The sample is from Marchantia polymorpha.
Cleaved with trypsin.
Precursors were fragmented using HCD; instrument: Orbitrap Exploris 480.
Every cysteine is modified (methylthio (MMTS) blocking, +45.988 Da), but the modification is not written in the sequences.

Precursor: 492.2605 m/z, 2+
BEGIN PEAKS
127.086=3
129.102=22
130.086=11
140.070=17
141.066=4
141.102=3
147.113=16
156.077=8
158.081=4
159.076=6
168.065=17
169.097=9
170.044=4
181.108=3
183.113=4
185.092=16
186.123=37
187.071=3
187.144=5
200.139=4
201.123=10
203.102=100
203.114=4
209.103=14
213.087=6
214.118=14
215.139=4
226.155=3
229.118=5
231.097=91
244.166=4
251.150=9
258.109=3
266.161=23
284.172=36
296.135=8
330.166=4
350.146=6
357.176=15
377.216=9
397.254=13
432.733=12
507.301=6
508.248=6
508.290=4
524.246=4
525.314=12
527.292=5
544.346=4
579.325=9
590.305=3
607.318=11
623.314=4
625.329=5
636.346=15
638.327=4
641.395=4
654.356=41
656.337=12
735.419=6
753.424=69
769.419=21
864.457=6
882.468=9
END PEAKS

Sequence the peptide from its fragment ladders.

Converting the precursor at m/z 492.2605 (2+) to neutral mass gives 982.506 Da.

y series, C-terminal end first, starting from the mass of water plus a proton (19.018):
y1 147.113: +128.095 = K
y2 284.172: +137.059 = H
y3 397.254: +113.082 = L/I
y4 525.314: +128.060 = Q
y5 654.356: +129.042 = E
y6 753.424: +99.068 = V
y7 882.468: +129.044 = E
End of the y ladder to MH+: 101.05 = T

b ladder (N-terminus first), start = proton (1.007):
b2 231.097: +230.090 = maybe E + T, or M + V; order not shown
b3 330.166: +99.069 = V

The peptide comes out as TEVEQLHK, calculated mass 982.508 Da. The ladders do not distinguish L from I.

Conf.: 99%
Assigned peaks:
- y1-H2O, 129.102
- y1-NH3, 130.086
- y1, 147.113
- internal EV-CO, 201.123
- a2, 203.102
- b2-H2O, 213.087
- internal EV, 229.118
- b2, 231.097
- internal LH, 251.150
- internal EQ, 258.109
- y2-H2O, 266.161
- y2, 284.172
- b3, 330.166
- internal VEQ, 357.176
- y6²⁺, 377.216
- y3, 397.254
- y7-H2O²⁺, 432.733
- y4-H2O, 507.301
- internal EQLH, 508.248
- y4-NH3, 508.290
- y4, 525.314
- y5-H2O, 636.346
- y5, 654.356
- y6-H2O, 735.419
- y6, 753.424
- y7-H2O, 864.457
- y7, 882.468